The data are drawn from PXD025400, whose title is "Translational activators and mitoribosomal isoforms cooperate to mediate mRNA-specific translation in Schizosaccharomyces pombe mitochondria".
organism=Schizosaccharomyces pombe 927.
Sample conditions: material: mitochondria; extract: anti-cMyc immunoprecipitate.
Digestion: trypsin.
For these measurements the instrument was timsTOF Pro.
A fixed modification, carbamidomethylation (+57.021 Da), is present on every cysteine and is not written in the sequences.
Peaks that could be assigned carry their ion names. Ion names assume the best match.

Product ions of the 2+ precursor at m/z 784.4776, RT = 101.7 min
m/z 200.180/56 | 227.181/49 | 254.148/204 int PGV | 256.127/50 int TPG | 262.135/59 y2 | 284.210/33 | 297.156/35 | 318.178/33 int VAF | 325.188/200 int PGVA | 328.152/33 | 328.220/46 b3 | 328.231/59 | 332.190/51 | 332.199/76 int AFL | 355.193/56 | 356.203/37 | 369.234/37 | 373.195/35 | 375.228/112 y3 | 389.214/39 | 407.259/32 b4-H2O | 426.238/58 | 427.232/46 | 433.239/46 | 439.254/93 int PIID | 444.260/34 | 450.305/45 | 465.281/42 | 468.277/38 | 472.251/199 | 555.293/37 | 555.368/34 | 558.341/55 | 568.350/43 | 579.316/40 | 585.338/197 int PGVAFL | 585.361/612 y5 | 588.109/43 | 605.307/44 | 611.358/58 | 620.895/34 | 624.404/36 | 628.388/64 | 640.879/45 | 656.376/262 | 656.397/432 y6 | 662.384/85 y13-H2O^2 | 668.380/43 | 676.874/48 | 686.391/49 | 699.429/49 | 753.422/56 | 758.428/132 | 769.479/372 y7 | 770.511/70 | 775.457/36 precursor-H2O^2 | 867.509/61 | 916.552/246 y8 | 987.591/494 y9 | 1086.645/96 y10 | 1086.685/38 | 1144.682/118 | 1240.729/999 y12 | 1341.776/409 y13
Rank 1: ILTPGVAFLAPIIDK
Confidence in the match: near certain, 99%
Alternative assignments: none found
Calculated mass: 1566.9385 Da | Neutral mass: 1566.941 Da | Order not shown by the fragments: P4-G5, P11-I12, D14-K15